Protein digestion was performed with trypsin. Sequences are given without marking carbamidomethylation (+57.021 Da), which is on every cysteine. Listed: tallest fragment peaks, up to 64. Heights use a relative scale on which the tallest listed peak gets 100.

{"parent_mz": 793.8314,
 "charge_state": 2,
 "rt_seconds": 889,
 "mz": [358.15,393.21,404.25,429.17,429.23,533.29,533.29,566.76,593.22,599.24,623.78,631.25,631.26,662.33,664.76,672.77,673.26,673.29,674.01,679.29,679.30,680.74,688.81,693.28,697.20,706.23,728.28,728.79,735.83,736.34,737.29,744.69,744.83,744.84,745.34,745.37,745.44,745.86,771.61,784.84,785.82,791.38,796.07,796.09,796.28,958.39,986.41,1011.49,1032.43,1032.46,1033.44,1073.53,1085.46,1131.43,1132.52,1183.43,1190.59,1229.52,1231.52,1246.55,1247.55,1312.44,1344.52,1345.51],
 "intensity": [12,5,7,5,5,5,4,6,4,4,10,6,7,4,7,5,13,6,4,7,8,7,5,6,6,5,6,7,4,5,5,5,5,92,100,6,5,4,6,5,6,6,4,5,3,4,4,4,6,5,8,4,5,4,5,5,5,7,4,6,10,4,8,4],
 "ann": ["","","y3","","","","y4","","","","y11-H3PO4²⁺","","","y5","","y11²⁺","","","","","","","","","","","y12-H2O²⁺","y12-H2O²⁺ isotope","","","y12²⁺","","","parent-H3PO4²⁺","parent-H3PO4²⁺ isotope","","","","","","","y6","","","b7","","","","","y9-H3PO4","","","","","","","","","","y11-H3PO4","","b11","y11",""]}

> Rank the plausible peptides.
IEDVGS[Phospho]DEEEEKK, 0.99

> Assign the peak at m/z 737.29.
The signal at m/z 737.29 is annotated y12²⁺: the last 12 residues (EDVGSDEEEEKK), charge 2+.

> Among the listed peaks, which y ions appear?
y3, y4, y5, y6, y11 and y12.

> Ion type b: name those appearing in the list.
b7 and b11.

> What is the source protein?
Heat shock protein HSP 90-alpha A2 (HSP90AA2P, Q14568), residues 258 to 270; number of other genes with the same peptide: 2.